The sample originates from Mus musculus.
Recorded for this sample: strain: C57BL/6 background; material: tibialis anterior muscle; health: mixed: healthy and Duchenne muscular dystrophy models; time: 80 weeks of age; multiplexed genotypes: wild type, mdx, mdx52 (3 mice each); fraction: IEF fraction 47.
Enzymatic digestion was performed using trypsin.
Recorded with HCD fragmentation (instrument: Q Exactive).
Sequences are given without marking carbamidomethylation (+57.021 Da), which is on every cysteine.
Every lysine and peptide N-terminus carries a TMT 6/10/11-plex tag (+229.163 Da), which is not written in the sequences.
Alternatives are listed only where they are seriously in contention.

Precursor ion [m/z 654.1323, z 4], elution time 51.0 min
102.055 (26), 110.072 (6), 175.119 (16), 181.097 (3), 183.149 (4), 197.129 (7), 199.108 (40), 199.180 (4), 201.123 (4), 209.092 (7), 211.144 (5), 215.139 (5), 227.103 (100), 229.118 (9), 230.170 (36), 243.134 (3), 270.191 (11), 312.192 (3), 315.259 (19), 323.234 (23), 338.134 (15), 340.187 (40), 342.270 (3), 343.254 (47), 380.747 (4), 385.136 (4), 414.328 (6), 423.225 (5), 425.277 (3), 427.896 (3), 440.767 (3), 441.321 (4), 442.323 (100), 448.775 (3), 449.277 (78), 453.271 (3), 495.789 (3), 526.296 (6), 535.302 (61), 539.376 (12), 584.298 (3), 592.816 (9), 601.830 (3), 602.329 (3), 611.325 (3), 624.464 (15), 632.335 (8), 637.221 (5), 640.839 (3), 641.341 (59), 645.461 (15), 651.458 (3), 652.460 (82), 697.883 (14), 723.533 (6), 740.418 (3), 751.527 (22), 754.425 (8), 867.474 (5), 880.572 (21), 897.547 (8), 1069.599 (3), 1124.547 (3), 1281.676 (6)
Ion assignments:
175.119: y1+
645.461: y3+
323.234: y3++
380.747: y4++
897.547: y5+
449.277: y5++
1069.599: y7+
535.302: y7++
592.816: y8++
1281.676: y9+
641.341: y9++
427.896: y9+++
697.883: y10++
754.425: y11++
867.474: y13++
343.254: b1+
442.323: b2+
539.376: b3+
652.460: b4+
751.527: b5+
880.572: b6+
440.767: y5-NH3++
526.296: y7-H2O++
584.298: y8-NH3++
632.335: y9-H2O++
315.259: a1+
414.328: a2+
624.464: a4+
723.533: a5+
183.149: int PI-CO
197.129: int VP
199.108: int EP-CO
201.123: int VE-CO
209.092: int EP-H2O
211.144: int PI
215.139: int EI-CO
227.103: int EP
229.118: int VE
243.134: int EI
340.187: int PEI
385.136: int PDGD
453.271: int PEIL
637.221: int PDGDHD
102.055: immonium E
110.072: immonium H
230.170: cleaved tag
Hits:
  IVPIVEPEILPDGDHDLKR, 0.99
Molecular formula: C113[13C]8H199N27[15N]2O34
Theoretical neutral mass: 2612.4943 Da
Intensity explained: 92%
Residues the ladder does not order: P7-E8, G13-D14, L17-K18